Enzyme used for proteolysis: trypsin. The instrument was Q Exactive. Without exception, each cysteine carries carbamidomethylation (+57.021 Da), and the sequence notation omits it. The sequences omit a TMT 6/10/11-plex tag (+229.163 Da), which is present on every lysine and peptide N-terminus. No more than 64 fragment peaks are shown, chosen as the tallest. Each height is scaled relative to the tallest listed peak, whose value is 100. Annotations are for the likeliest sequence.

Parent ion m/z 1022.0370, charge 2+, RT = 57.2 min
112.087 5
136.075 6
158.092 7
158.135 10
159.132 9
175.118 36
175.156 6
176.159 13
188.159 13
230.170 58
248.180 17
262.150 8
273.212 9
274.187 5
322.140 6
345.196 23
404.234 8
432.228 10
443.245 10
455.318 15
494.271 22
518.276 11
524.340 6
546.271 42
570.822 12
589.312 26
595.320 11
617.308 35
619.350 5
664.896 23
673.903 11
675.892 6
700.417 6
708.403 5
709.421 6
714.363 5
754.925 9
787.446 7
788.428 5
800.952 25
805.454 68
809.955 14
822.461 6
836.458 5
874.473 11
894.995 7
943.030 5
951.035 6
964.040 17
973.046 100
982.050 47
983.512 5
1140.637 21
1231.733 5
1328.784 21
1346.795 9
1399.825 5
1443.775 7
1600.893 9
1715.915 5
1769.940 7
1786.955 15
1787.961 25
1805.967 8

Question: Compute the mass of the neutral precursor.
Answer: Taking the proton mass 1.00728 off the m/z and then multiplying by 2 gives 2042.059 Da.

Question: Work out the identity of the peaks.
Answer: y1 +R 175.118, y2 +V 274.187, y4 +GY 494.271, y5 +T 595.320, y6 +L 708.403, y7 +P 805.454, b1 +D 345.196, b2 +S 432.228, b3 +N 546.271, b4 +A 617.308, b5 +P 714.363, y1-NH3 158.092, y7-H2O 787.446, y7-NH3 788.428, y8-H3PO4 874.473, y9-H3PO4 1231.733, y10-H3PO4 1328.784, y10-H3PO4²⁺ 664.896, y11-H3PO4 1399.825, y11-H3PO4²⁺ 700.417, y13-H3PO4 1600.893, y13-H3PO4²⁺ 800.952, b7-H3PO4 1140.637, b7-H3PO4²⁺ 570.822, b8-H3PO4²⁺ 619.350, b9-H3PO4²⁺ 675.892, b11-H3PO4²⁺ 754.925, b12-H3PO4²⁺ 836.458, a2 404.234, a3 518.276, a4 589.312, parent-H3PO4²⁺ 973.046, internal TGY 322.140, internal PK 455.318, imm(R-NH3) 112.087, imm(Y) 136.075, intact tag 230.170

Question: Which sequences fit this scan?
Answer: DSNAPKS(ph)PLTGYVR [99%]

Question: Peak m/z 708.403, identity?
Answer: m/z 708.403 = y6; the last 6 residues (LTGYVR), charge 1+.